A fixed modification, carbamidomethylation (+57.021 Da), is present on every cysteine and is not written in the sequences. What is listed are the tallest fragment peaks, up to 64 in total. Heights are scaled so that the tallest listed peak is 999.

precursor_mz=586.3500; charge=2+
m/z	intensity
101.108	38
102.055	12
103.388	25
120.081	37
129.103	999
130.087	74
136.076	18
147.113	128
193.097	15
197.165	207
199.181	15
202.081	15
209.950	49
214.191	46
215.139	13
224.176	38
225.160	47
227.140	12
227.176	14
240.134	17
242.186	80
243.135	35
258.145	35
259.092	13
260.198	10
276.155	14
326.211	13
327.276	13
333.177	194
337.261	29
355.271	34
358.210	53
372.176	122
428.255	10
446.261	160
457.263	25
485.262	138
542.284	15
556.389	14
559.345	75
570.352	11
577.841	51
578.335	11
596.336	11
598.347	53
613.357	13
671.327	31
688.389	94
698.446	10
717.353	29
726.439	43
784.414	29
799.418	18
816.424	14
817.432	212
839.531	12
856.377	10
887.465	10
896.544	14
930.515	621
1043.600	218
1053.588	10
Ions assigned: y1+ at 147.113; y2+ at 276.155; y3+ at 333.177; y4+ at 446.261; y5+ at 559.345; y6+ at 688.389; y7+ at 817.432; y8+ at 930.515; y9+ at 1043.600; b2+ at 242.186; b3+ at 355.271; b5+ at 613.357; b6+ at 726.439; b7+ at 839.531; b8+ at 896.544; y1-H2O+ at 129.103; y1-NH3+ at 130.087; y2-H2O+ at 258.145; y4-H2O+ at 428.255; y7-H2O+ at 799.418; b2-H2O+ at 224.176; b2-NH3+ at 225.160; b3-H2O+ at 337.261; a1+ at 101.108; a2+ at 214.191; a3+ at 327.276; a6+ at 698.446; p-NH3++ at 577.841; int(II-CO) at 199.181; int(IE-CO) at 215.139; int(II) at 227.176; int(IE) at 243.135; int(EE) at 259.092; int(IEE) at 372.176; int(IIEE) at 485.262; immonium E at 102.055
Plausible peptides:
1. KIIEEIIGEK (prob. 0.99)
Calculated monoisotopic mass: 1170.6860 Da
Precursor error: -0.5 ppm
Matched intensity: 83%
Backbone bonds with an ion: 9 of 9
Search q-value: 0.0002
Source protein: Polysaccharide deacetylase (CD630_13190, Q18BI3)
Position in protein: 144-153
Order not shown by the fragments: none

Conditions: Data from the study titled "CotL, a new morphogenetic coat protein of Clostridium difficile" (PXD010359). The sample is from Clostridioides difficile 630. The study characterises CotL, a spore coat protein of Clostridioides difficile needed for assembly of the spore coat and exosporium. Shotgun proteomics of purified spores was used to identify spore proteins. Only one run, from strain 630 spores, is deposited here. Recorded for this sample: strain: 630; material: spores; extract: total spore proteins, urea 8 M. Protease: trypsin. Precursors were fragmented using HCD; instrument: Q Exactive HF.